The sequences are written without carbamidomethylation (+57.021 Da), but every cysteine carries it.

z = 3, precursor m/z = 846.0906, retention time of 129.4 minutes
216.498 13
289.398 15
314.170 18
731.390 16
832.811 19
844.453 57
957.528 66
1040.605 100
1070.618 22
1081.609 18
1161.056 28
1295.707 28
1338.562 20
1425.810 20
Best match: VVDASEDEHELNQLLNEALLER - 0.90
Modified residues: none; Precursor error: +1.8 ppm; Share of listed intensity explained: 59%; Observed mass: 2535.250 Da; Order not fixed by the main ion series: V1-D3, A4-E10, L11-N12, N16-R22
Matched peaks: 844.453 y7; 957.528 y8; 1070.618 y9; 1425.810 y12; 314.170 b3; 1338.562 b12; 1295.707 y11-17; 1161.056 y20-17^2+

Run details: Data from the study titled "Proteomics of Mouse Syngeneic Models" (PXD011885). Taxon: Mus musculus. Conditions of this sample: strain: LLCsr; tumor type: lung cancer; extract: membrane-enriched fraction. Proteolysis was carried out with trypsin. The fragmentation method was HCD, and the measurements were made on Q Exactive.